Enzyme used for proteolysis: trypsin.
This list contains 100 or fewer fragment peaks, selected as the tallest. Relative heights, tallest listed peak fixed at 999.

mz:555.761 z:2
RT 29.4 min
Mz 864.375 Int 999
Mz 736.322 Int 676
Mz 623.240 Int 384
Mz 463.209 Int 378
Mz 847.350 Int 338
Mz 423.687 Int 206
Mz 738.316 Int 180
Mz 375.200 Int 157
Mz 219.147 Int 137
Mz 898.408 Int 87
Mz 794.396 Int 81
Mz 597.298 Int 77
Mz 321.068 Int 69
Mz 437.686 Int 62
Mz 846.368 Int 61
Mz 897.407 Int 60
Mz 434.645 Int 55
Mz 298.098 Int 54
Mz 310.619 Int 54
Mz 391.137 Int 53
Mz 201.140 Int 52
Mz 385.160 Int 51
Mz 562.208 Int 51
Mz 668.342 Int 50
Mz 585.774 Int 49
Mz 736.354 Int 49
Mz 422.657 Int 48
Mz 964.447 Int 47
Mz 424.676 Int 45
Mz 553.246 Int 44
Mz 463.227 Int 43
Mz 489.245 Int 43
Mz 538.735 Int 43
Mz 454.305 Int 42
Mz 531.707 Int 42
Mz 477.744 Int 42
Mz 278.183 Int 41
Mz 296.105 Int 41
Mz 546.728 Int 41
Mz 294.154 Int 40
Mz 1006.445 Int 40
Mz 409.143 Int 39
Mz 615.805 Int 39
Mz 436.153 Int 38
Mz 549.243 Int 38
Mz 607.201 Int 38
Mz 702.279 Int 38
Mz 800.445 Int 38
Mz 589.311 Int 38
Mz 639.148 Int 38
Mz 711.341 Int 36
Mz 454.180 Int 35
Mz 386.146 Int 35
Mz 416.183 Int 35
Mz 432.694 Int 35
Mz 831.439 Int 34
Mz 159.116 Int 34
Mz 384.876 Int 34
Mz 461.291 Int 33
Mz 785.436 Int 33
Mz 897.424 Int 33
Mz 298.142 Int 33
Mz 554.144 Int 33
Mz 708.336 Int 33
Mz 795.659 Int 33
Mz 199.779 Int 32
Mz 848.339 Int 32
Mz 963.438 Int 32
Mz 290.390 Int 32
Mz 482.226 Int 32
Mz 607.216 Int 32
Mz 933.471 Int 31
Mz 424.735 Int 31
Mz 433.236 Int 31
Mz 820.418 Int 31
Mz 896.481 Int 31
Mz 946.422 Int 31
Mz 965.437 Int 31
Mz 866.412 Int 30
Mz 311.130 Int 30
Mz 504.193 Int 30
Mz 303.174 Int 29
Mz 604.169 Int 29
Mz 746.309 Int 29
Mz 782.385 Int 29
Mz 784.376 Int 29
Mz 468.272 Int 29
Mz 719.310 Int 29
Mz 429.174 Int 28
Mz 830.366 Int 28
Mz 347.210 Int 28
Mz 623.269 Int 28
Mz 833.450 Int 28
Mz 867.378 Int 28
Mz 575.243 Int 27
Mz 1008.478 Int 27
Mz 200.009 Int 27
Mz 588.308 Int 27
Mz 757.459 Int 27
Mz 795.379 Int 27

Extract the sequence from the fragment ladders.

Since the precursor at m/z 555.761 has charge 2+, its neutral mass is 1109.507 Da.

y ions: C-terminus first, starting mass water plus a proton (19.018):
y2 303.174: +284.156 = a mass that would fit Q + R
y3 463.209: +160.035 = C(+57.02)
y4 623.240: +160.031 = C(+57.02)
y5 736.322: +113.082 = L/I
y6 864.375: +128.053 = Q
y7 963.438: +99.063 = V
Last y ion to whole peptide (MH+): 147.08 = F

Together the steps give FVQLC(cam)C(cam)[284.156], with each open stretch written as its mass. L is written for L/I.

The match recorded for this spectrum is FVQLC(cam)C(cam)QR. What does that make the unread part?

The gap of 284.156 is QR, calculated 284.160.
Peptide mass: 1109.511 Da (calculated).

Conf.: 99%
Annotation:
219.147 a2+
303.174 y2+
321.068 int C(cam)C(cam)
347.210 a3+
375.200 b3+
432.694 y6++
463.209 y3+
482.226 y7++
562.208 int QLC(cam)C(cam)
623.240 y4+
719.310 y5-NH3+
736.322 y5+
847.350 y6-NH3+
864.375 y6+
946.422 y7-NH3+
963.438 y7+